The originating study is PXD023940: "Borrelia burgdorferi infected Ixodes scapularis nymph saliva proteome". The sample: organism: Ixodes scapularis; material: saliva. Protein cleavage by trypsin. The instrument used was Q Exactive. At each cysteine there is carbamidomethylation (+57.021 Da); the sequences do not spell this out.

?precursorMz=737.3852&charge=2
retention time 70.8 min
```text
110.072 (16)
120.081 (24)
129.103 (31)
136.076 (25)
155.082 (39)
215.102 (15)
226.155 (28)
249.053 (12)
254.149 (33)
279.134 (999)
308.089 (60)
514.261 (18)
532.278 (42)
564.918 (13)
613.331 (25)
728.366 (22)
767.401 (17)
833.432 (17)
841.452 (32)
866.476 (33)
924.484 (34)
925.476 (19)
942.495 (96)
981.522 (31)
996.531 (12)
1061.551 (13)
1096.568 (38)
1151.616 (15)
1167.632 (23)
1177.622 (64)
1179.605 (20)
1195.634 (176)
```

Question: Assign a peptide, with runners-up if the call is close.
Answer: VDGNKVDLTPGVPY
Confidence: 0.99

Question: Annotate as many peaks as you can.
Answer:
| m/z | ion |
|---|---|
| 279.134 | y(2) |
| 1195.634 | b(12) |
| 942.495 | b(9) |
| 1177.622 | b(12)-H2O |
| 532.278 | y(5) |
| 155.082 | int. PG |
| 1096.568 | b(11) |
| 924.484 | b(9)-H2O |
| 254.149 | int. PGV |
| 841.452 | b(8) |
| 136.076 | immonium Y |
| 613.331 | b(6) |
| 1167.632 | a(12) |
| 728.366 | b(7) |
| 925.476 | b(9)-NH3 |
| 514.261 | b(5) |
| 215.102 | b(2) |

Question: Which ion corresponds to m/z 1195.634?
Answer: mz=1195.634; ion=b(12); description=the first 12 residues (VDGNKVDLTPGV), charge 1+

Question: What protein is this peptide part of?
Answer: Putative vitellogenin-2 (A0A4D5RGL4, Ixodes scapularis), residues 1432 to 1445.

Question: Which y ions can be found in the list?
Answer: y2 and y5.